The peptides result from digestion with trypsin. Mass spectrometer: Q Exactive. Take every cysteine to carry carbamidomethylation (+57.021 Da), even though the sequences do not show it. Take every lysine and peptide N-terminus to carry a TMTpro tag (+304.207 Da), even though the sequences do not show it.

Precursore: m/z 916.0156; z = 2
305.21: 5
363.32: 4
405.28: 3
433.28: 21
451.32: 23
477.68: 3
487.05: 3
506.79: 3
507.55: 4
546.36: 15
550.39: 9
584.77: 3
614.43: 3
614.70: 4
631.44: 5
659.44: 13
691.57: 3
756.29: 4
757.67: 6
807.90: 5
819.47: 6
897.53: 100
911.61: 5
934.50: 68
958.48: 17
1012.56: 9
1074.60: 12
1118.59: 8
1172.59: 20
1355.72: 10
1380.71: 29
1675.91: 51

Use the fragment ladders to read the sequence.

The uncharged mass of the precursor at m/z 916.0156 (2+) is 1830.017 Da.

Stepping through the y ions from the C-terminus, beginning from water plus a proton (19.018):
y1 451.32: +432.30 = K(+304.21)
y2 550.39: +99.07 = V
y 897.53: +347.14 = a gap of unknown composition
y 1012.56: +115.03 = D
y 1172.59: +160.03 = C(+57.02)
Gap from the last y ion to MH+: 658.43 = a gap of unknown composition

The b ladder begins at 1.007 (a proton) and is read from the N-terminus:
b1 433.28: +432.27 = Q with the terminal +304.21
b2 546.36: +113.08 = L/I
b3 659.44: +113.08 = L/I
b4 819.47: +160.03 = C(+57.02)
b5 934.50: +115.03 = D
b7 1118.59: +184.09 = a gap that may be P + S (this step gives no order)
b9 1380.71: +262.12 = a gap that may be V + Y (this step gives no order)
(MH+ - H2O) less the final b ion: 432.30 = K(+304.21)

Joining the ladders at b 1118.59 and y 550.39: 163.05 = Y

Putting the steps together: QLLCD[184.09 Da]YVK. This is not a full sequence. Any L could be I.

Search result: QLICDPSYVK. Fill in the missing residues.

PS weighs 184.085, for the gap of 184.09.
The peptide's calculated mass is 1830.021 Da.

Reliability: very high, 99%
Peak assignments: 451.32 is y(1); 550.39 is y(2); 897.53 is y(5); 1012.56 is y(6); 506.79 is y(6) 2+; 1172.59 is y(7); 433.28 is b(1); 546.36 is b(2); 659.44 is b(3); 819.47 is b(4); 934.50 is b(5); 1118.59 is b(7); 1380.71 is b(9); 405.28 is a(1); 631.44 is a(3); 305.21 is intact tag